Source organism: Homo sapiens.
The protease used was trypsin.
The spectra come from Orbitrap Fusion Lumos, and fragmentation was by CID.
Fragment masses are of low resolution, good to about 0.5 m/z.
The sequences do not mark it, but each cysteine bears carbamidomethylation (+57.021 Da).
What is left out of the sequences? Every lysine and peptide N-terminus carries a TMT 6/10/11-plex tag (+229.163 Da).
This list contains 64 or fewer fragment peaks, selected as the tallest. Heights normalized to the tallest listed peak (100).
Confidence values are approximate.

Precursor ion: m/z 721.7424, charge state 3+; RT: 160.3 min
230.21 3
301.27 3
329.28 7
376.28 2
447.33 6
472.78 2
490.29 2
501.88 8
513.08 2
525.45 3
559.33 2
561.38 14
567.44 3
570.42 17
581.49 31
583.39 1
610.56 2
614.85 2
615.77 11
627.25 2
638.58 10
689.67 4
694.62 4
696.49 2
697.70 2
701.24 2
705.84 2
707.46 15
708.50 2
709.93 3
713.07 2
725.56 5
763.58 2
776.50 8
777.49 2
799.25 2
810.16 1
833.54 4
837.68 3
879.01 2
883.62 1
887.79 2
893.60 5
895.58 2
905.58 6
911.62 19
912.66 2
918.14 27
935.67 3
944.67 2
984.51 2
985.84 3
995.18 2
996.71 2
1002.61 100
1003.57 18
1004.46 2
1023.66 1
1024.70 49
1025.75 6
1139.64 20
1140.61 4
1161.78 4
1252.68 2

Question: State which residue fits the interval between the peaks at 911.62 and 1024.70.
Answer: Gap 113.08: leucine or isoleucine (L/I), residue mass 113.08.

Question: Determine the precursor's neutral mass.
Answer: 2162.205 Da, i.e. (m/z − 1.00728) × 3.

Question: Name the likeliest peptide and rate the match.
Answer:
1. VPVLSWIHPESQATITR [confident, 99%]

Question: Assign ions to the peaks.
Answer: 490.29 [y4], 561.38 [y5], 776.50 [y7], 905.58 [y8], 1002.61 [y9], 501.88 [y9²⁺], 1139.64 [y10], 570.42 [y10²⁺], 1252.68 [y11], 918.14 [y16²⁺], 329.28 [b1], 525.45 [b3], 638.58 [b4], 725.56 [b5], 911.62 [b6], 1024.70 [b7], 1161.78 [b8], 581.49 [b8²⁺], 694.62 [b10²⁺], 837.68 [b13²⁺], 944.67 [b15²⁺], 707.46 [b5-H2O], 893.60 [b6-H2O], 879.01 [b14-H2O²⁺], 935.67 [b15-H2O²⁺], 301.27 [a1], 708.50 [b5-H2O+i], 777.49 [y7+i], 912.66 [b6+i], 1003.57 [y9+i], 1025.75 [b7+i], 1140.61 [y10+i]